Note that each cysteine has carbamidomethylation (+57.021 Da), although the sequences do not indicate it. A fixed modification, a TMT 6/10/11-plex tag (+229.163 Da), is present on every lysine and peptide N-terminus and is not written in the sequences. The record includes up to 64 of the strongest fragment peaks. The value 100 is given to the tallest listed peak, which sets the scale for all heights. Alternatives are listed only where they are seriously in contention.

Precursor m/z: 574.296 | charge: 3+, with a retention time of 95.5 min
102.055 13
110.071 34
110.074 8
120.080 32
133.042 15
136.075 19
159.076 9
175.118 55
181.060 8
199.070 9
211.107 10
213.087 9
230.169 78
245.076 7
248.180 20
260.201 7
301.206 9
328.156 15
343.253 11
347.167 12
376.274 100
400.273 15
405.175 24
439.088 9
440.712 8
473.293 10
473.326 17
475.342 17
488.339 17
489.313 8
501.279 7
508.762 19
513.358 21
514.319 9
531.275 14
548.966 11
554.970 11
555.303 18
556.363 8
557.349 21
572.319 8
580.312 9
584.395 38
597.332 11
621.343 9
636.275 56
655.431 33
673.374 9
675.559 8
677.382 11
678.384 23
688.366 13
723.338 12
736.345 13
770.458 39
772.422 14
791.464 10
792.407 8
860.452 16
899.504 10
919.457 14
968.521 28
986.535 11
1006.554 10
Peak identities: cleaved tag = 230.17 | y(6)+ = 636.28 | y(1)+ = 175.12 | b(6)+ = 770.46 | b(4)+ = 584.40 | b(5)+ = 655.43 | b(8)-H2O+ = 968.52 | b(3)+ = 513.36 | b(2)+ = 400.27 | imm. E = 102.06 | y(3)+ = 347.17 | b(8)+ = 986.54 | b(7)+ = 899.50
Best hit: GILAADESVGTMGN[+0.9840]R
Confidence: 0.98
Mods: deamidation on N14
Monoisotopic mass: 1719.8664 Da
Intensity explained: 35%
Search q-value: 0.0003
Protein: Fructose-bisphosphate aldolase (ALDOB, A0ABI7WN22)
Residues the ladder does not order: G1-I2, G10-M12, G13-N14

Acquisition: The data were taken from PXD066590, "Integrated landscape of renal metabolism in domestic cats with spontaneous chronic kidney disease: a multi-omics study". This sample is of Felis catus origin. Experimental condition: material: kidney cortex. For digestion, trypsin was used. Spectra were acquired on Orbitrap Fusion Lumos.